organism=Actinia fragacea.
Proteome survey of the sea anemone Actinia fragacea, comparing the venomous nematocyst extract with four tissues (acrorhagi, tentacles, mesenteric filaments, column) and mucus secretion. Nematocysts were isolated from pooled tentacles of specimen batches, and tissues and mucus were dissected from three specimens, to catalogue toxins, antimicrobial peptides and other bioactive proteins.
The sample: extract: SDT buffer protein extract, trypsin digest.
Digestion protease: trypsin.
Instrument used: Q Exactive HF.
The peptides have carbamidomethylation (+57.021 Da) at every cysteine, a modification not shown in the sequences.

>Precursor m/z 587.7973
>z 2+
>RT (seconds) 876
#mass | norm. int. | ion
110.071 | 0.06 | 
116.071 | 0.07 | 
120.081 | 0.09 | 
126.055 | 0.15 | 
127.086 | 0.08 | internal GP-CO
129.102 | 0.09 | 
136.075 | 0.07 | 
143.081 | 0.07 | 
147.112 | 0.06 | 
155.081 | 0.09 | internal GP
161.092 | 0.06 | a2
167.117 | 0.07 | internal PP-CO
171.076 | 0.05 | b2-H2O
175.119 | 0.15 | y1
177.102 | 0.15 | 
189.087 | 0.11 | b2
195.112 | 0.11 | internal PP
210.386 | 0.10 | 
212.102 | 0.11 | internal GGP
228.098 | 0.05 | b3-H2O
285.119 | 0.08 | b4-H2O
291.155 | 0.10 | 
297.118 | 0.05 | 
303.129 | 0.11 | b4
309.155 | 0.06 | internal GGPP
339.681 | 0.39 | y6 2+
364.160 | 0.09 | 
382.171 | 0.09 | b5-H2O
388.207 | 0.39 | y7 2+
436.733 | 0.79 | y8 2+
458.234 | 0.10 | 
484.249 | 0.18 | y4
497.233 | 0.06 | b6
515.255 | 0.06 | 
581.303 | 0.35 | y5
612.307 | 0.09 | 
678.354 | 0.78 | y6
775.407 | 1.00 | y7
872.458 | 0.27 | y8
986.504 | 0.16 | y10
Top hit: STGGPPPPPPDR
P(correct): 0.99
Molecular formula: C51H79N15O17; Calculated mass: 1173.5778 Da; Mass error: +1.9 ppm; Explained intensity: 80%; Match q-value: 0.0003; Protein match: Basic proline-rich protein-like (LOC116296730, A0A6P8I7J9)